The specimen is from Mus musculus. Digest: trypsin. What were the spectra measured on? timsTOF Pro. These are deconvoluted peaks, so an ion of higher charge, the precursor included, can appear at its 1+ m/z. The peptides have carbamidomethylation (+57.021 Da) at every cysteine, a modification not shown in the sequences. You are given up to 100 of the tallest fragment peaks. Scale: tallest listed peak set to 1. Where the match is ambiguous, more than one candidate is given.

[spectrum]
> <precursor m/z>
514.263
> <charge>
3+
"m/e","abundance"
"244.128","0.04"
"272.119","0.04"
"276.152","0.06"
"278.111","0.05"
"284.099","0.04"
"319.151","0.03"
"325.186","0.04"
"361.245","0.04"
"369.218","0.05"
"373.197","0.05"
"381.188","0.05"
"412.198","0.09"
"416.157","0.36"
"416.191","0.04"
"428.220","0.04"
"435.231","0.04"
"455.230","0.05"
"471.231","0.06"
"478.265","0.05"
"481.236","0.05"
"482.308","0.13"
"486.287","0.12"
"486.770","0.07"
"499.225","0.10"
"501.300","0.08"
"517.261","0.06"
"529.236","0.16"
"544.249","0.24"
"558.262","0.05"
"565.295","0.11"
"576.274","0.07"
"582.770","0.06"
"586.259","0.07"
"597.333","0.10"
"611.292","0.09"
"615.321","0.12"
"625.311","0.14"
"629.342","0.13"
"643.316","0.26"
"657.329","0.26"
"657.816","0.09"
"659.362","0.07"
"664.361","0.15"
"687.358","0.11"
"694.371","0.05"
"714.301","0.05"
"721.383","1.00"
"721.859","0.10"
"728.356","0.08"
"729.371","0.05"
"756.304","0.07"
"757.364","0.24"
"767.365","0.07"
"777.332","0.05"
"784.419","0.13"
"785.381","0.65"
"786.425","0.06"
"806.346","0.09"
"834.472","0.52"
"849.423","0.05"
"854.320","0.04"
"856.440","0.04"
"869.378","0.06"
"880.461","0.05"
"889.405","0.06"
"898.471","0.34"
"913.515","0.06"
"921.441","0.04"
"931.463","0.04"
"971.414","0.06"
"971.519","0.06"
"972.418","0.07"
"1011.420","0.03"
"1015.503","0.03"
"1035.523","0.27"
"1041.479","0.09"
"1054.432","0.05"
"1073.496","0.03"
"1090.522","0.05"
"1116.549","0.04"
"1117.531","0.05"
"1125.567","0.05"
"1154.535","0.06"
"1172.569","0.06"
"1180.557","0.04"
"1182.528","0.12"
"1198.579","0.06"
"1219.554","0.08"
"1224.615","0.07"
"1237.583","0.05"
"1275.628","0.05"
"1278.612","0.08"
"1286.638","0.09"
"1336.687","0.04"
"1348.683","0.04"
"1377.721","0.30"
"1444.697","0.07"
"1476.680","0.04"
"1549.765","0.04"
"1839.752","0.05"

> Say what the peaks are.
721.383 (y7-CH4SO) | 785.381 (y7) | 834.472 (y8-CH4SO) | 416.157 (DYH internal) | 898.471 (y8) | 1035.523 (y9) | 643.316 (b5) | 544.249 (KDYH internal) | 529.236 (DYHL internal) | 664.361 (y6-CH4SO) | 625.311 (b5-H2O) | 615.321 (a5) | 565.295 (y5) | 501.300 (y5-CH4SO) | 728.356 (y6) | 767.365 (y7-H2O) | 471.231 (YHLG internal) | 517.261 (b9²⁺) | 971.519 (y9-CH4SO) | 1198.579 (y10) | 481.236 (y12³⁺) | 880.461 (y8-H2O) | 278.111 (GYG internal) | 361.245 (y3) | 325.186 (b3-H2O) | 1180.557 (b10) | 1015.503 (b9-H2O)

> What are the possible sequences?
{"VKDYHLGYGM[+15.9949]TIK": 0.99}